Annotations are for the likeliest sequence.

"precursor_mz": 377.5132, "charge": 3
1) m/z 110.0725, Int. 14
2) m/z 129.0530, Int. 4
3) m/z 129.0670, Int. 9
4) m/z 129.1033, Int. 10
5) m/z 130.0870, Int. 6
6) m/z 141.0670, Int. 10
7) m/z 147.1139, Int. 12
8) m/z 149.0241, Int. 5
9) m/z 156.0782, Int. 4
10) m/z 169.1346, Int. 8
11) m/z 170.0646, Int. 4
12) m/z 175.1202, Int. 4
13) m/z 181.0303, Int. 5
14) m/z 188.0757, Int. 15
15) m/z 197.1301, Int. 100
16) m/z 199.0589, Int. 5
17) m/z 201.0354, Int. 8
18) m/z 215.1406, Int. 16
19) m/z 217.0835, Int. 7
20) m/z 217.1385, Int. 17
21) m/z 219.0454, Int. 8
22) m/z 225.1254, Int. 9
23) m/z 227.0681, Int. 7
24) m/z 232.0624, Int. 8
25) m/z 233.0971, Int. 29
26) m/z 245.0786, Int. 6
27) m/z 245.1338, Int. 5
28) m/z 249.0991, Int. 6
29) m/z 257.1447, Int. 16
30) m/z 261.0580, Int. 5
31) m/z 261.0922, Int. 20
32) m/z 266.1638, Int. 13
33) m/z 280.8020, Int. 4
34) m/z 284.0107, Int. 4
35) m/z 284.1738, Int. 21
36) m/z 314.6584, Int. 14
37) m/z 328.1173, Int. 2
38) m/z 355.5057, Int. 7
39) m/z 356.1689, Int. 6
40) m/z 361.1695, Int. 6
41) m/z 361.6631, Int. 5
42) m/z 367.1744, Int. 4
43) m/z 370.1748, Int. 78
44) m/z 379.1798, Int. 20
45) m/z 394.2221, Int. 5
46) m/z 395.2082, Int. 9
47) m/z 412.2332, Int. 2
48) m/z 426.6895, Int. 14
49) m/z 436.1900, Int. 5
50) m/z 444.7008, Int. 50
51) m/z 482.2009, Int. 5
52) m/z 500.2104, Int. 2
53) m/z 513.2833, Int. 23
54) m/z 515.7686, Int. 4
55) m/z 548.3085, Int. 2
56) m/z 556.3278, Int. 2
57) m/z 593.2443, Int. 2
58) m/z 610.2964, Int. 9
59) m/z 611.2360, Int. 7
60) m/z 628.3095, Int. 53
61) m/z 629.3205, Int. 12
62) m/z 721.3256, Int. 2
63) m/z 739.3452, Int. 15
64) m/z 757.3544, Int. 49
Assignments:
imm(H)	110.0725
y1-H2O	129.1033
y1-NH3	130.0870
y1	147.1139
a2	215.1406
internal DT	217.0835
internal LM-CO	217.1385
b2-H2O	225.1254
internal ED-H2O	227.0681
internal ME-CO	233.0971
internal ED	245.0786
internal LM	245.1338
y4(2+)	257.1447
internal ME	261.0922
y2-H2O	266.1638
y2	284.1738
y5(2+)	314.6584
b3-H2O	356.1689
internal TQH	367.1744
y6-H2O(2+)	370.1748
y6(2+)	379.1798
y3-H2O	394.2221
y3-NH3	395.2082
y3	412.2332
y7-NH3(2+)	436.1900
y7(2+)	444.7008
internal DTQH	482.2009
y4	513.2833
y5-H2O	610.2964
y5	628.3095
y6-H2O	739.3452
y6	757.3544
Top candidate: ELMEDTQHK (prob. 99%)
Explained intensity: 66% | Cleavages seen: 7 of 8 | From protein: Dickkopf-related protein 3 (DKK3, Q9UBP4) | Protein positions: 56-64 | Protein's organism: Homo sapiens | Neutral mass: 1129.518 Da

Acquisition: The origin of the sample is Homo sapiens. Acquired with HCD fragmentation.